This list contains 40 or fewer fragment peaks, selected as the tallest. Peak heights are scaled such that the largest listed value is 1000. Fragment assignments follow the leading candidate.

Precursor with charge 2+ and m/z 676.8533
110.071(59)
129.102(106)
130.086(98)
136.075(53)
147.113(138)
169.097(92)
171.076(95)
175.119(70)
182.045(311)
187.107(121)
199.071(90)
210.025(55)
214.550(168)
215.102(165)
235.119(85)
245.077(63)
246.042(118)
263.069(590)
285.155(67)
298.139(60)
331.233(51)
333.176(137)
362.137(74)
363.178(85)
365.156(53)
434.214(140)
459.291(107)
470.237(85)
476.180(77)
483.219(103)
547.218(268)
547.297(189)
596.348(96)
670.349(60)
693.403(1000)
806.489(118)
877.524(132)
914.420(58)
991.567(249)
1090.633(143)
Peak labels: 147.113 = y1, 331.233 = y3, 459.291 = y4, 596.348 = y5, 693.403 = y6, 806.489 = y7, 877.524 = y8, 991.567 = y9, 1090.633 = y10, 263.069 = b2, 362.137 = b3, 476.180 = b4, 547.218 = b5, 129.102 = y1-H2O, 130.086 = y1-NH3, 199.071 = b2-CH4SO, 298.139 = b3-CH4SO, 483.219 = b5-CH4SO, 235.119 = internal-PH, 285.155 = internal-VNA, 363.178 = internal-PHQ, 434.214 = internal-PHQA, 547.297 = internal-PHQAI, 110.071 = imm. H
Putative IDs:
* DM[Oxidation]VNAIPHQAIK	near certain
Precursor mass error: +0.2 ppm
Share of listed intensity explained: 71%
Bond coverage: 9 of 11
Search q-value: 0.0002
Neutral mass: 1351.692 Da
Order not shown by the fragments: D1-M2, A10-I11

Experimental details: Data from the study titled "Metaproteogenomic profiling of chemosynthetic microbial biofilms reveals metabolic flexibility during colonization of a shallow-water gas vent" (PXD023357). The sample: organism: microbial mat metagenome (Epsilon- and Gammaproteobacteria); material: filamentous microbial biofilm; setting: shallow-water marine gas vent, about 3 m depth; extract: total protein, Laemmli buffer and urea, in-gel trypsin digest; method: label-free nanoLC-MS/MS, C18, Q Exactive HF, data-dependent acquisition. The digestion used trypsin.